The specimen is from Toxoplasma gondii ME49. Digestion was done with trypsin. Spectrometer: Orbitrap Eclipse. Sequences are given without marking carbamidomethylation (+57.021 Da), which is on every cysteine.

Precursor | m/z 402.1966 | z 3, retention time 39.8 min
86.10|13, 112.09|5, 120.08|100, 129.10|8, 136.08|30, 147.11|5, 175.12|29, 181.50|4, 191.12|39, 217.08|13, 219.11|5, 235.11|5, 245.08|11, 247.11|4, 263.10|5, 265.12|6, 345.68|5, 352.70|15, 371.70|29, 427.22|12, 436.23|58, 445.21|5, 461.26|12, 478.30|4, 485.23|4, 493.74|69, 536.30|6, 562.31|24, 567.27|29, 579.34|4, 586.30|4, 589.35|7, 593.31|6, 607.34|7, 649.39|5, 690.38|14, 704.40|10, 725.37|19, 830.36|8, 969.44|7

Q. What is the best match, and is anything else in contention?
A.
* AFDEYTFRR (99%)

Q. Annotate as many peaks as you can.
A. 112.09 imm(R-NH3); 120.08 imm(F); 136.08 imm(Y); 175.12 y1+; 191.12 a2+; 217.08 internal DE-CO; 219.11 b2+; 235.11 internal FD-CO; 245.08 internal DE; 247.11 internal YT-H2O; 263.10 internal FD; 265.12 internal YT; 371.70 y5++; 427.22 y6-H2O++; 436.23 y6++; 461.26 y3-NH3+; 485.23 y7-NH3++; 493.74 y7++; 562.31 y4-NH3+; 567.27 y8++; 579.34 y4+; 725.37 y5-NH3+; 969.44 y7-NH3+

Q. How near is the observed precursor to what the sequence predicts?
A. Calc. m/z 402.1964, error +0.6 ppm.

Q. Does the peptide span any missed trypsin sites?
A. 1, on the C-terminal side of R8.

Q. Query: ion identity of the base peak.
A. That's imm(F) at m/z 120.08, in other words the immonium ion of phenylalanine.